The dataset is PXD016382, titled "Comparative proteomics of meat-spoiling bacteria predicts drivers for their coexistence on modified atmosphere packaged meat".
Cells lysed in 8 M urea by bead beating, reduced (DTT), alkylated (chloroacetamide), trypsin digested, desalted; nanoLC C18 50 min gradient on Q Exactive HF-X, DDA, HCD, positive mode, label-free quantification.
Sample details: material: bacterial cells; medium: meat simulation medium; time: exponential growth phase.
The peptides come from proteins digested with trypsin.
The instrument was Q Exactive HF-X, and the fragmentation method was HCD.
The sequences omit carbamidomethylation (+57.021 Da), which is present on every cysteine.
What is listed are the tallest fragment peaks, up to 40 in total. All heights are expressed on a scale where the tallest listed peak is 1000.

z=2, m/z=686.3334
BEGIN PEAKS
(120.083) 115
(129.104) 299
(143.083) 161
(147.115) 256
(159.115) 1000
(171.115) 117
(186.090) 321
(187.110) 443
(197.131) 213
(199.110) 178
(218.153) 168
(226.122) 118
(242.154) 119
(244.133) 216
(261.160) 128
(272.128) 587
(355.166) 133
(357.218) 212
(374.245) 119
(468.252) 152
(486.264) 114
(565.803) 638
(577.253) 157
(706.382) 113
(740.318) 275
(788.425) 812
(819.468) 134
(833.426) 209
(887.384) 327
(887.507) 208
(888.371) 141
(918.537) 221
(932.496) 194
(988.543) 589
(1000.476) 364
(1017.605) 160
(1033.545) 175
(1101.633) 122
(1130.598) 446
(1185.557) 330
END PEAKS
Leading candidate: SVGQLFYDEDAK, 99%
PTMs: none
Chemical formula: C61H90N14O22
Monoisotopic mass: 1370.6354 Da
Intensity explained: 40%
Protein match: ATP-dependent helicase/nuclease subunit A (addA, A0AAW9JRN0)
Location: 503-514
Protein's organism: Carnobacterium maltaromaticum
Peak annotations:
BEGIN PEAKS
(120.083) 115 = imm. F
(129.104) 299 = y1-H2O
(143.083) 161 = unassigned
(147.115) 256 = y1
(159.115) 1000 = a2
(171.115) 117 = unassigned
(186.090) 321 = unassigned
(187.110) 443 = b2
(197.131) 213 = unassigned
(199.110) 178 = unassigned
(218.153) 168 = y2
(226.122) 118 = b3-H2O
(242.154) 119 = unassigned
(244.133) 216 = b3
(261.160) 128 = unassigned
(272.128) 587 = unassigned
(355.166) 133 = b4-NH3
(357.218) 212 = unassigned
(374.245) 119 = unassigned
(468.252) 152 = b5-NH3
(486.264) 114 = unassigned
(565.803) 638 = unassigned
(577.253) 157 = y5
(706.382) 113 = unassigned
(740.318) 275 = y6
(788.425) 812 = unassigned
(819.468) 134 = unassigned
(833.426) 209 = unassigned
(887.384) 327 = y7
(887.507) 208 = unassigned
(888.371) 141 = unassigned
(918.537) 221 = unassigned
(932.496) 194 = unassigned
(988.543) 589 = unassigned
(1000.476) 364 = y8
(1017.605) 160 = unassigned
(1033.545) 175 = unassigned
(1101.633) 122 = unassigned
(1130.598) 446 = unassigned
(1185.557) 330 = y10
END PEAKS
Further peaks fit a co-eluting peptide: AAVPTVSNWAVEK, 2+, precursor 686.38. Ions: 143.083: b2, 242.154: b3, 833.426: y7, 932.496: y8, 1033.545: y9, 1130.598: y10